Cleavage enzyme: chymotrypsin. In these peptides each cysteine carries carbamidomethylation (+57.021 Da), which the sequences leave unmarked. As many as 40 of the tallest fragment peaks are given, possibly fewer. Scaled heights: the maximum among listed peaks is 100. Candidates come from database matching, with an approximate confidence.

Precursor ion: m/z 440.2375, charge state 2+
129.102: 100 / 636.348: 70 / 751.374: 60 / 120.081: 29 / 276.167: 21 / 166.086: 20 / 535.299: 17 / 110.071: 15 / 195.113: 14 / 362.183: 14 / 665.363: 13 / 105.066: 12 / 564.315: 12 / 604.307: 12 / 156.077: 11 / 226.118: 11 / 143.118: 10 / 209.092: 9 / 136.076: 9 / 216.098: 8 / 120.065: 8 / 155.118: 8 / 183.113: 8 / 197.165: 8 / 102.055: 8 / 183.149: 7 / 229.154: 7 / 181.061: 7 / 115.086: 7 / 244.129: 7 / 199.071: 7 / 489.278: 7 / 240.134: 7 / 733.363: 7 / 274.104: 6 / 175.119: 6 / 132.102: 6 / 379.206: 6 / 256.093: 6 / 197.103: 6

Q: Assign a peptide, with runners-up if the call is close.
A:
1. KDTGVRGF (prob. 99%)

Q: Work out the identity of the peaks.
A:
y6 636.348
y7 751.374
F immonium 120.081
y1 166.086
y5 535.299
y3-NH3 362.183
b2-H2O 226.118
b2 244.129
y7-H2O 733.363
internal-DTG 274.104
y3 379.206
internal-DTG-H2O 256.093

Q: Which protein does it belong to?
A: Mitochondrial ornithine transporter 1 (CELE_T10F2.2, Q10050), residues 168 to 175.

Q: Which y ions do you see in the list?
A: y1, y3, y5, y6 and y7.